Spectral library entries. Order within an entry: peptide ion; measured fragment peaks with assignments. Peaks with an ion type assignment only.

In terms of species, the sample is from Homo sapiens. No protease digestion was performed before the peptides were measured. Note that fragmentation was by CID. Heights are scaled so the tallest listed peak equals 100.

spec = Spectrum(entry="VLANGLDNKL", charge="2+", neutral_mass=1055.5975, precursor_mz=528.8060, mass=[185.165, 213.160, 284.197, 358.173, 374.240, 398.240, 438.236, 454.256, 454.747, 463.257, 489.268, 519.800, 551.319, 568.346, 602.351, 659.373, 683.372, 773.416, 780.386, 797.416, 826.443, 827.428, 844.454, 908.487, 925.511, 957.541], y=[22.9, 21.6, 6.7, 4.7, 15.3, 6.5, 8.7, 7.4, 14.2, 14.4, 18.3, 5.2, 10.9, 9.5, 5.7, 17.4, 12.7, 28.5, 4.4, 4.6, 5.5, 15.2, 100.0, 6.4, 15.1, 5.4], ion=["a2", "b2", "b3", "int(DNK)", "y3", "b4", "b5-NH3", "b9-H2O++", "b9-NH3++", "b9++", "y4", "precursor-H2O++", "b6-NH3", "b6", "y5", "y6", "b7", "y7", "b8-NH3", "b8", "y8-H2O", "y8-NH3", "y8", "b9-NH3", "b9", "y9"])
Probability correct: 0.99